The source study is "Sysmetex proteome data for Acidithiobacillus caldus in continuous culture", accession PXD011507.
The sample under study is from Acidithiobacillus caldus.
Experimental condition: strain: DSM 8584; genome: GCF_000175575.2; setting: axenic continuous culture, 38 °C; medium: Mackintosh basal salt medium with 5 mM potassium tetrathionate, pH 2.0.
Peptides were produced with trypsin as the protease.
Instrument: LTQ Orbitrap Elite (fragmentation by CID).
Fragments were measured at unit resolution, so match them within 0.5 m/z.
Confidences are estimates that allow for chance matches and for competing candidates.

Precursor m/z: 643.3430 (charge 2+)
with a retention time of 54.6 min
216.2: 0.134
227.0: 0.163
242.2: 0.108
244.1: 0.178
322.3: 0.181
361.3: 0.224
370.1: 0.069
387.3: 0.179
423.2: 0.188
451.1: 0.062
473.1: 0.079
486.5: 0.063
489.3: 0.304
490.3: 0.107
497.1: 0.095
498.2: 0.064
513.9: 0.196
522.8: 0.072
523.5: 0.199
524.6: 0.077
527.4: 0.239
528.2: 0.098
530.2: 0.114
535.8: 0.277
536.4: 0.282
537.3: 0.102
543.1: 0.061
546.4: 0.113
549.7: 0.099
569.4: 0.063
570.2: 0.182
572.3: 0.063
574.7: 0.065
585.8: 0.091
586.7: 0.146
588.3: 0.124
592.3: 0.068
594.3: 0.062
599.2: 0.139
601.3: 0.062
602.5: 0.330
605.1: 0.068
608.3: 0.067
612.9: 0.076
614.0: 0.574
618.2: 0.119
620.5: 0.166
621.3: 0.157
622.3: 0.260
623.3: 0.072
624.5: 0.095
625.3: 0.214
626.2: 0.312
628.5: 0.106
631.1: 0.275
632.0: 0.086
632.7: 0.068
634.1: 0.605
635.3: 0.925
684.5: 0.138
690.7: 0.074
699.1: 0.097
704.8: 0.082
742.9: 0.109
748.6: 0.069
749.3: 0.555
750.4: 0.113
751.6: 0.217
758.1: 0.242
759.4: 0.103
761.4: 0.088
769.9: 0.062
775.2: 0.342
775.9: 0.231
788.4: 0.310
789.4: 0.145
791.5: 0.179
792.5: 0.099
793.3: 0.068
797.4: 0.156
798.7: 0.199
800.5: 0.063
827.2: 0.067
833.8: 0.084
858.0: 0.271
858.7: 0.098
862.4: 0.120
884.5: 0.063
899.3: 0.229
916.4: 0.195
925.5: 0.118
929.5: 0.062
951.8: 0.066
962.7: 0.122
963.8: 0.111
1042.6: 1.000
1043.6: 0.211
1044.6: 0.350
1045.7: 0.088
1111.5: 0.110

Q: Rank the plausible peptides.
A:
- LQQQWLQWR | 90%

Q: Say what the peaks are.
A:
635.3: precursor-NH3++
634.1: precursor-H2O++
1044.6: y7
602.5: y4
788.4: y5
489.3: y3
361.3: y2
916.4: y6
797.4: b6
789.4: y5 13C
684.5: b5
925.5: b7
1111.5: b8
242.2: b2
490.3: y3 13C
1045.7: y7 13C
522.8: y7++
370.1: b3

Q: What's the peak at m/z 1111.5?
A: That's b8 at m/z 1111.5, in other words the first 8 residues (LQQQWLQW), charge 1+.